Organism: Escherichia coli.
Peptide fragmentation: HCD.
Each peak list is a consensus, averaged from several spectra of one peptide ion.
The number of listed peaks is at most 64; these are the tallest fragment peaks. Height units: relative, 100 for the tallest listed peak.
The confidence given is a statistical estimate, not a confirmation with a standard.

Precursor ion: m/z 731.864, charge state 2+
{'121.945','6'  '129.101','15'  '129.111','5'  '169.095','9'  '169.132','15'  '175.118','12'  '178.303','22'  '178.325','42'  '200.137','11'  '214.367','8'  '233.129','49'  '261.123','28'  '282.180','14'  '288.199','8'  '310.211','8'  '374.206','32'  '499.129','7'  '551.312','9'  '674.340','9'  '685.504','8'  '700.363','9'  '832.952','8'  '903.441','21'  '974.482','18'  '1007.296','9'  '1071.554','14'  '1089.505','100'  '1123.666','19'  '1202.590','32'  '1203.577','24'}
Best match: M[Oxidation]LIN[Deamidated]ATQQEELR, probability 99%
Molecular formula: C60H103N17O23S
Intensity explained: 61%
Backbone bonds with an ion: 7 of 11
Protein match: Ribonuclease E (rne, P21513)
Residues the ladder does not order: M1-L2, T6-Q7, Q8-E10
Peak annotations: 129.11 Imm-R; 175.12 y1; 233.13 a2; 261.12 b2; 288.20 y2; 310.21 b3-64; 374.21 b3; 674.34 y5; 903.44 y7; 974.48 y8; 1089.51 y9; 1202.59 y10; 1203.58 y10 13C